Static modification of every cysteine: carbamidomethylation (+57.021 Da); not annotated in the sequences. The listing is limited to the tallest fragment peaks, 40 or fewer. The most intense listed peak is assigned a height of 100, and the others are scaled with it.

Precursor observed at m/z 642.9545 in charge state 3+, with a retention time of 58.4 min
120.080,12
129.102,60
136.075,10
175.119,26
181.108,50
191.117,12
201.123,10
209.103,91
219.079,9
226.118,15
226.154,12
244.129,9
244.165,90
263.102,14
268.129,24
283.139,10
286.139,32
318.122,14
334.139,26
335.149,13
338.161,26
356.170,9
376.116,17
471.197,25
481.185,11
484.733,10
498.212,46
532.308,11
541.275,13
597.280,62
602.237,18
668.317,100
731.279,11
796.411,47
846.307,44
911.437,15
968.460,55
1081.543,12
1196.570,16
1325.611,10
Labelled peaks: y1 +R (175.119), y2 +C (335.149), y3 +Y (498.212), y4 +V (597.280), y5 +A (668.317), y6 +K (796.411), y7 +D (911.437), y8 +G (968.460), y8++ (484.733), y9 +L (1081.543), y9++ (541.275), y10 +D (1196.570), y11 +E (1325.611), b2 +HA (209.103), b3 +F (356.170), b4 +D (471.197), b5 +M (602.237), b6 +E (731.279), b7 +D (846.307), y2-NH3 (318.122), y3-NH3 (481.185), b3-H2O (338.161), a2 (181.108), int(DK) (244.129), int(FD) (263.102), int(DLG) (286.139), int(AFD) (334.139), int(DME) (376.116), imm F (120.080), imm Y (136.075)
Putative peptide: HAFDMEDLGDKAVYCR
Estimated confidence: very strong, 99%
Calculated monoisotopic mass: 1925.8400 Da
From protein: CDGSH iron-sulfur domain-containing protein 1 (CISD1, Q9NZ45)
Residues: 58-73
Species: Homo sapiens
Stretches of unproven order: H1-A2

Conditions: Biological source: Homo sapiens. The sample: clinical group: histologically normal; time: fetal; material: liver; extract: basic reversed-phase peptide fractionation; method: basic reversed-phase fractionation, LTQ Orbitrap Elite; fraction: 23. Note that fragmentation was by HCD.